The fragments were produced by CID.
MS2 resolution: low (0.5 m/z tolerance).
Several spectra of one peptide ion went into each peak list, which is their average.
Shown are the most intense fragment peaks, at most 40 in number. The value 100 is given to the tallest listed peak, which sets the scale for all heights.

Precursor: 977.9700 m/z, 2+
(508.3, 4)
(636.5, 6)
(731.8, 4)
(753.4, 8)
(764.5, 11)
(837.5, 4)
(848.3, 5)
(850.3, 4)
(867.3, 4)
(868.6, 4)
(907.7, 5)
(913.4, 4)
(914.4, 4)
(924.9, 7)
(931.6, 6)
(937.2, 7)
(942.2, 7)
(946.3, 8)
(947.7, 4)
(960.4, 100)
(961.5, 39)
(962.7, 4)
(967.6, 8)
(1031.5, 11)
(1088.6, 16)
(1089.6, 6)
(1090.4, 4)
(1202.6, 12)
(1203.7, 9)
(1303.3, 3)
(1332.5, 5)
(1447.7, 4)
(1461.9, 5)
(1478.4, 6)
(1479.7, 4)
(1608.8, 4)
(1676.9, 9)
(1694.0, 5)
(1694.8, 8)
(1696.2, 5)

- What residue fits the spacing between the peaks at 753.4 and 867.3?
  Gap of 113.9 observed, consistent with residue mass 114.0 for asparagine (N).

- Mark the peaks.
  - 960.4: y8
- 961.5: y8 13C
- 1088.6: y10
- 1202.6: y11
- 1031.5: y9
- 764.5: y6
- 1676.9: y15-H2O or b15-NH3
- 1203.7: y11 13C
- 753.4: b6
- 1694.8: y15
- 1089.6: y10 13C
- 636.5: y5
- 1694.0: b15
- 867.3: b7
- 508.3: y4
- 850.3: b7-NH3
- 1447.7: b13

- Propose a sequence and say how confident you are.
  M(ox)LSEFENGAPVQQFVSR
ID confidence: 99%
Other candidates: -

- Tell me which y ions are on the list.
  y4, y5, y6, y8, y9, y10, y11 and y15.